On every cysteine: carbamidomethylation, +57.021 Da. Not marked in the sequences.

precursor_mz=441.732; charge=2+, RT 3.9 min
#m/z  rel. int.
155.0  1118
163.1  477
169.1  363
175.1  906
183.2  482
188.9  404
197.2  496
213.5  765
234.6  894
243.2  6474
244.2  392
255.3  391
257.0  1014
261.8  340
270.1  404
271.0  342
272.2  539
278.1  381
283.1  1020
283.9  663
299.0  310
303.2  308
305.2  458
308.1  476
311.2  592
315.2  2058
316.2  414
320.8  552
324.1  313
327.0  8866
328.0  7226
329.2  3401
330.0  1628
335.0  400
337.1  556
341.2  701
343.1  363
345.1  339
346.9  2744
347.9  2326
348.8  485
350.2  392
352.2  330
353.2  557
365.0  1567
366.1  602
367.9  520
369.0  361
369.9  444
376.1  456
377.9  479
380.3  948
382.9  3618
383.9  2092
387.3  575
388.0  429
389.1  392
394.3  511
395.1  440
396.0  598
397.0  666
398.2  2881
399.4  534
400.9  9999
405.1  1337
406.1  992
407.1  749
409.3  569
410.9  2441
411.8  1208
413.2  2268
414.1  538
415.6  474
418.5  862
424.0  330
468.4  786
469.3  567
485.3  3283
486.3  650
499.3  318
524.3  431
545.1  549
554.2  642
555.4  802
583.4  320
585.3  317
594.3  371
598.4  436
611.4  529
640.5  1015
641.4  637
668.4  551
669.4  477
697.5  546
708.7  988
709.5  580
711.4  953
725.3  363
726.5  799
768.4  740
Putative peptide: GPAGDRGPR (99%)
Modifications: none
Share of listed intensity explained: 22%
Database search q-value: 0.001
Source protein: Collagen alpha-2(I) chain (COL1A2, P08123)
Residues: 33-41
What each peak is: 175.1 -> y1; 272.2 -> y2; 485.3 -> y4; 243.2 -> y4++; 365.0 -> y7++; 413.2 -> y8++; 155.0 -> b2; 283.1 -> b4; 398.2 -> b5; 311.2 -> y3-H2O; 711.4 -> y7-NH3; 380.3 -> b5-H2O; 594.3 -> b7-NH3; 399.4 -> b5 M+1; 486.3 -> y4 M+1

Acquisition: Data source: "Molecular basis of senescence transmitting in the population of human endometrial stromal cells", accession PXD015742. Taxonomy: Homo sapiens. Sample details: strain: endometrial stromal cells from menstrual blood; material: conditioned medium (secretome); treatment: untreated (young control); medium: serum-free DMEM/F12, 16 h conditioning. The proteins underwent trypsin digestion. Instrument: LTQ Orbitrap Velos. Low-resolution MS/MS; allow 0.5 m/z on fragment masses.